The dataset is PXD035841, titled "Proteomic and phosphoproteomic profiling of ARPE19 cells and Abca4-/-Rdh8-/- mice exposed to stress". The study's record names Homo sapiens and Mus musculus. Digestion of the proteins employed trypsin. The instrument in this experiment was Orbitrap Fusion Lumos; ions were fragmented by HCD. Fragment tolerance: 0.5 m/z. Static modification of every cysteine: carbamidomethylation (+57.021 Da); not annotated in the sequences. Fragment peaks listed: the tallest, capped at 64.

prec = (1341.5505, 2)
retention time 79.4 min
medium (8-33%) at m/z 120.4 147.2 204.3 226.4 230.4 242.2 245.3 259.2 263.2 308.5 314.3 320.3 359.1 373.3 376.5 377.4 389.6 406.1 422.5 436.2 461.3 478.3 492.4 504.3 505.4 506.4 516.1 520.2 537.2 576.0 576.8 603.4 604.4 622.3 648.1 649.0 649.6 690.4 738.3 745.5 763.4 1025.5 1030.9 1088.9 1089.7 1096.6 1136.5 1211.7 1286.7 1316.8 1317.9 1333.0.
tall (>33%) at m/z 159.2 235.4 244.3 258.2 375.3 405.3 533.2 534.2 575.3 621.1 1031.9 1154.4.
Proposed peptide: DFGWDPCFQ[+0.9840]PDGYEQTYAEMPK - low, 50%; alternatively DFGWDPCFQPDGYEQTYAEMPK via the M+1 peak - low, 45%
Deamidation and a 13C precursor both add about 1 Da.
Ions assigned for the first candidate: imm. F at 120.4; y1 at 147.2; imm. W at 159.2; a2 at 235.4; y2 at 244.3; b2 at 263.2; b3 at 320.3; y3 at 375.3; a4 at 478.3; y4 at 504.3; b4 at 506.4; y5 at 575.3; b5-18 at 603.4; b5 at 621.1; b5 isotope at 622.3; a6 at 690.4; y6 at 738.3; b8 at 1025.5; y17^2 at 1031.9; y9 at 1096.6; b9-18 at 1136.5; b9 at 1154.4; y11 at 1316.8